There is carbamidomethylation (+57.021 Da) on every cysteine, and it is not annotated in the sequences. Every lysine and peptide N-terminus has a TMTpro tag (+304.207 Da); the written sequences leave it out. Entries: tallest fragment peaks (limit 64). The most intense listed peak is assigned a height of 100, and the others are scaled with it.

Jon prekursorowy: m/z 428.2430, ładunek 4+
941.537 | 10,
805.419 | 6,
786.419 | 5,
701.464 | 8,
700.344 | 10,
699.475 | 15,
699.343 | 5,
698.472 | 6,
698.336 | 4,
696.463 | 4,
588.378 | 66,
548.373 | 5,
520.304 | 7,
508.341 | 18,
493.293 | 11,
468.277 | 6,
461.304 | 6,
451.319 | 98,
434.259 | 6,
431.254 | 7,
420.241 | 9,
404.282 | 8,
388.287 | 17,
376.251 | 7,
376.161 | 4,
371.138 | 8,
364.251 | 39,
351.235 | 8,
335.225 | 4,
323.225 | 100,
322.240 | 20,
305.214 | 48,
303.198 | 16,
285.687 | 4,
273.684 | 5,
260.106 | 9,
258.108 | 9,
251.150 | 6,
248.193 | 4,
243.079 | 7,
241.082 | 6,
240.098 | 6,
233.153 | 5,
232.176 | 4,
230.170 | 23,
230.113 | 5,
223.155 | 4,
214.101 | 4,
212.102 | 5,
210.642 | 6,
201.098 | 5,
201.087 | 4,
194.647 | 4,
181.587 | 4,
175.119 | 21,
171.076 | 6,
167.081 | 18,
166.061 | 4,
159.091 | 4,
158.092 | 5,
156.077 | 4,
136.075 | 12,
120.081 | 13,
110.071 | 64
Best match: TSQMQELHK
Certainty: 0.90
Elemental formula: C61[13C]14H126N16[15N]4O22S
Calculated monoisotopic mass: 1708.9427 Da
Matched intensity: 36%
Protein match: U4/U6 small nuclear ribonucleoprotein Prp4 (Prpf4, Q9DAW6)
Location: 207-215
Organism: Mus musculus
Peak labels:
110.071	imm. H
305.214	cleaved tag
351.235	y_3(2+)
451.319	y_1
493.293	b_2
588.378	y_2
701.464	y_3
941.537	y_5-17

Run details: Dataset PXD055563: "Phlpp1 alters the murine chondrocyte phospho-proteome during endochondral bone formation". Origin (species): Mus musculus. Experimental condition: material: chondrocytes; extract: total protein (unenriched); fraction: 05. The peptides come from proteins digested with trypsin. Acquired on Orbitrap Fusion Lumos.